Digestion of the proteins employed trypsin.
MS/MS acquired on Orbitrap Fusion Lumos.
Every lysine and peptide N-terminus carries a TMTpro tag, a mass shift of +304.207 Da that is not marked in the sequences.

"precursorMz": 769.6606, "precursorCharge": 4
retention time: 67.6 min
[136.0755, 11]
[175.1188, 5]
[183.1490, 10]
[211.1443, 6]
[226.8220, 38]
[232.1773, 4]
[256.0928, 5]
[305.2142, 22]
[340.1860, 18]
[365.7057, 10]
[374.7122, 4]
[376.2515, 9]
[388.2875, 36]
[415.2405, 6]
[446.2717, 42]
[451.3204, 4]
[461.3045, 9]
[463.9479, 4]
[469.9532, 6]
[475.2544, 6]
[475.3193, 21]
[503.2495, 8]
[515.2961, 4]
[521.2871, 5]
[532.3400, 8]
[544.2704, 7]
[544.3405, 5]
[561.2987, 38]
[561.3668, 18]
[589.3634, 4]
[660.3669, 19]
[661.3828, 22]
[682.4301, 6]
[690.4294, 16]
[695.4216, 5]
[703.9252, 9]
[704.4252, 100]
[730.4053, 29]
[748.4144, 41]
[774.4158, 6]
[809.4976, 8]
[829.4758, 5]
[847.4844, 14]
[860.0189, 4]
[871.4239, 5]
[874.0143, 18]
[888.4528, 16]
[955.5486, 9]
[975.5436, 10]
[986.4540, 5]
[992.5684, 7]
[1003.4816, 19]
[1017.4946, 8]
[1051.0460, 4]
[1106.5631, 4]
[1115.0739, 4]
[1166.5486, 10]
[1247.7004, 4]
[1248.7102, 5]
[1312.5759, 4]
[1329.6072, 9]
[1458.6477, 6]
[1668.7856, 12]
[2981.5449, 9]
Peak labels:
y1+ +R: 175.1188
y4+ +GTL: 446.2717
y5+ +N[+0.9840]: 561.2987
y6+ +V: 660.3669
y7+ +N: 774.4158
y8+ +N: 888.4528
y9+ +D: 1003.4816
y10+ +Y: 1166.5486
y11+ +Y: 1329.6072
y12+ +E: 1458.6477
y14+ +PL: 1668.7856
y15++ +K: 1051.0460
y16++ +Q: 1115.0739
b1+ +A: 376.2515
b2+ +V: 475.3193
b3+ +G: 532.3400
b4+ +E: 661.3828
b5+ +S: 748.4144
b6+ +V: 847.4844
b7+ +Q: 975.5436
b8++ +K: 704.4252
b10++ +PL: 809.4976
b11++ +E: 874.0143
b12++ +Y: 955.5486
y5-NH3+: 544.2704
y8-NH3+: 871.4239
y9-NH3+: 986.4540
y11-NH3+: 1312.5759
y16-NH3++: 1106.5631
b5-H2O+: 730.4053
b6-H2O+: 829.4758
b8-H2O++: 695.4216
int PL-CO: 183.1490
int PL: 211.1443
int PLE: 340.1860
int PLEY: 503.2495
int QK: 561.3668
imm Y: 136.0755
tag ion: 305.2142
Assignment: AVGESVQKPLEYYDNNVN[+0.9840]GTLR - 0.99
Modifications: deamidation on N18 | Calculated mass: 3074.6170 Da | Error: -1.2 ppm | Share of listed intensity explained: 74% | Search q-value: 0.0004 | Precursor neutral mass: 3074.613 Da | Order taken from the database: P9-L10, G19-L21